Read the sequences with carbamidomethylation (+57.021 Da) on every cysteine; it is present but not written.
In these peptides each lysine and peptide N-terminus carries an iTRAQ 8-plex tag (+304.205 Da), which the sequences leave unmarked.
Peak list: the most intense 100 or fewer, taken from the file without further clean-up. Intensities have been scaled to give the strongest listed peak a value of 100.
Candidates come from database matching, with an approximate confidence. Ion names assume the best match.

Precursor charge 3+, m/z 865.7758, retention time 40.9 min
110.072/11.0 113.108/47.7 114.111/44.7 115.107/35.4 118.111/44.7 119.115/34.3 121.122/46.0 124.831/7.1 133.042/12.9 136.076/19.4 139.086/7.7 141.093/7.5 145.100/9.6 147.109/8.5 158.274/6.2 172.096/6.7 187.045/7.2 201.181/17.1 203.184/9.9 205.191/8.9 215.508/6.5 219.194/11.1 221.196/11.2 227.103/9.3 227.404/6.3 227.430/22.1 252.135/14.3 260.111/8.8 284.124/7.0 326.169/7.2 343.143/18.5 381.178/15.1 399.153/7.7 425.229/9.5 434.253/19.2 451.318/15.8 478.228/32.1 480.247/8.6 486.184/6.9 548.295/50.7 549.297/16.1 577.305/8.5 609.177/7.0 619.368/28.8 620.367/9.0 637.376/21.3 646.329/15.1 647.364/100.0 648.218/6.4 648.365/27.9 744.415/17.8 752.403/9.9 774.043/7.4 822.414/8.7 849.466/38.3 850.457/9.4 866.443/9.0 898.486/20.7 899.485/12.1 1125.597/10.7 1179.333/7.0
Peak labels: b_3 (647.36), b_2 (548.30), reporter (113.11), reporter (121.12), reporter (114.11), reporter (118.11), y_5 (849.47), reporter (115.11), reporter (119.12), internal PPGPE (478.23), a_3 (619.37), b_3 isotope (648.37), y_3 (637.38), b_6 (898.49), Y immonium (136.08), b_1 (434.25), b_4 (744.42), b_2 isotope (549.30), y_1 (451.32), internal PGPE (381.18), internal PPG (252.14), C(cam) immonium (133.04), b_6 isotope (899.49), y_4 (752.40), y_5++ (425.23), internal PE (227.10), a_3 isotope (620.37), internal PEV (326.17), internal GPE (284.12)
ID: ENVPPGPEVCISYPDGEK (0.99)
Mods: only the fixed ones
Chemical formula: C100[13C]14H179N27[15N]2O37S
Monoisotopic mass: 2594.3148 Da
Precursor error: -3.5 ppm
Bonds covered: 9 of 17
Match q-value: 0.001
Neutral mass: 2594.306 Da

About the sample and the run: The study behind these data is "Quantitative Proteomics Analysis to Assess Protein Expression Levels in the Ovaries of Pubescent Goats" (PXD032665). The sample was taken from Capra hircus. Recorded for this sample: strain: Anhui white goat; material: ovary; itraq mix: prepubertal and pubertal ovaries. The digestion used trypsin. Measured on Q Exactive HF.